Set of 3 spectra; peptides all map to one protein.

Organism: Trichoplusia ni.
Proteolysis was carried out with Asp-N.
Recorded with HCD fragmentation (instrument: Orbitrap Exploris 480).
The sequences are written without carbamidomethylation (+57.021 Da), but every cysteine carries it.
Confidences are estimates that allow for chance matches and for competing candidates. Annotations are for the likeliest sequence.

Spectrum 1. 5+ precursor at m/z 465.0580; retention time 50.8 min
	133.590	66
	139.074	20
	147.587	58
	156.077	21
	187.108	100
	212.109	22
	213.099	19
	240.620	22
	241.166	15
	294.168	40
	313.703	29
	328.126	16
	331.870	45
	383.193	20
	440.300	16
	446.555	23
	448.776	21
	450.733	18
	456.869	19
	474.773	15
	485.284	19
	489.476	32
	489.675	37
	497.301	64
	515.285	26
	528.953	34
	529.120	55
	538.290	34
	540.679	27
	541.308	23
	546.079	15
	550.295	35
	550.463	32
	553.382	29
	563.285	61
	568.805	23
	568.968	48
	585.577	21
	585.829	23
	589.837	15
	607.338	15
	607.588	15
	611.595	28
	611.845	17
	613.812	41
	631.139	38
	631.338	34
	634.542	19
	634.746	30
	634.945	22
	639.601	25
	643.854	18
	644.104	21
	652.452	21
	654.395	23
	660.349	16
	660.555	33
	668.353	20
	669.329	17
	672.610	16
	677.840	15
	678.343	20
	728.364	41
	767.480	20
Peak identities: y1 (156.08), y2 (213.10), y3 (328.13), y10(2+) (563.29), y11(2+) (613.81), y12(2+) (677.84), y13(2+) (728.36), b5 (541.31), b6 (654.40), b7 (767.48), y12-NH3(2+) (669.33), a2 (187.11), internal GRLL (440.30), y12(2+) iso1 (678.34)
Suggested sequence: DVGRLLIVTQTPARAHKHDGH, probability 99%

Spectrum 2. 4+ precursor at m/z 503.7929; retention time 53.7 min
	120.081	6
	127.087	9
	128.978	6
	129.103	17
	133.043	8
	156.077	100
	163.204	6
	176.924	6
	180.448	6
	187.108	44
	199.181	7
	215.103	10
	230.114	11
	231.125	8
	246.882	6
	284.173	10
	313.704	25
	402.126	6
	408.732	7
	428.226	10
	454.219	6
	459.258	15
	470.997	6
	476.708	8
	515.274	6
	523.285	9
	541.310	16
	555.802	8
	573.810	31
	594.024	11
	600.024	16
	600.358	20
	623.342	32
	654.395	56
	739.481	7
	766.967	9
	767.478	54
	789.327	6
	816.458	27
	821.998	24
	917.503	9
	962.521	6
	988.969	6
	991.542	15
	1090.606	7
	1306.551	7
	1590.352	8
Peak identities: y1 (156.08), y2 (284.17), y7 (816.46), y7(2+) (408.73), y8 (917.50), y8(2+) (459.26), y9(2+) (523.29), y10(2+) (573.81), y11(2+) (623.34), y16(3+) (600.02), b2 (215.10), b4 (428.23), b5 (541.31), b6 (654.40), b7 (767.48), a2 (187.11), a7 (739.48), internal TQ (230.11), y16(3+) iso1 (600.36)
Suggested sequence: DVGRLLIVTQTPARAHKH, probability 99%

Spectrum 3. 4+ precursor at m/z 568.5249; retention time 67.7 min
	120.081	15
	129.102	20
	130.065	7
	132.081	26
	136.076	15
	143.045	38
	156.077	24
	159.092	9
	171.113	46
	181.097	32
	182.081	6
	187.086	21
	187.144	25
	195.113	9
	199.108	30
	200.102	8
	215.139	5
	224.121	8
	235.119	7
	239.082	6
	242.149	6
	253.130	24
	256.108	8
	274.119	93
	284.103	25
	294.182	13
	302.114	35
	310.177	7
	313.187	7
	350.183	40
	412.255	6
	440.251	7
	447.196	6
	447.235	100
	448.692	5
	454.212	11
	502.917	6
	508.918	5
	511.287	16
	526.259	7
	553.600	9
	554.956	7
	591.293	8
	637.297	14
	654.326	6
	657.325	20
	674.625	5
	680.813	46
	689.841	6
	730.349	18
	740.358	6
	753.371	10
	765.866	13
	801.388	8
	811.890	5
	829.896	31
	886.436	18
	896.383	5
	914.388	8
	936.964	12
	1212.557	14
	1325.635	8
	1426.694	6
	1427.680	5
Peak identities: y1 (156.08), y2 (253.13), y3 (350.18), y4 (447.24), y4(2+) (224.12), y12(2+) (637.30), y13(2+) (680.81), y13(3+) (454.21), y14(2+) (730.35), y15(2+) (765.87), y16(2+) (801.39), y17(2+) (829.90), y17(3+) (553.60), y18(2+) (886.44), y18(3+) (591.29), y19(2+) (936.96), y20(3+) (657.33), b2 (302.11), y2-H2O (235.12), y8-H2O (914.39), b2-H2O (284.10), a2 (274.12), internal LG (171.11), internal PT-H2O (181.10), internal TL-CO (187.14), internal PP (195.11), internal PT (199.11), internal GAA (200.10), internal TL (215.14), internal LGA (242.15), internal LGAA (313.19), internal PTLGA (440.25), internal PTLGAA (511.29), W immonium (159.09)
Suggested sequence: DWPTLGAAVSGGARCHSTPPPH, probability 99%

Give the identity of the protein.
La-related protein 1-like (LOC113508673, A0A7E5X2W4).

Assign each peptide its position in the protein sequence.
DWPTLGAAVSGGARCHSTPPPH (228-249), DVGRLLIVTQTPARAHKH (835-852), DVGRLLIVTQTPARAHKHDGH (835-855).

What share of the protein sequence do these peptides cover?
The covered part amounts to 43 of 1282 residues (3%).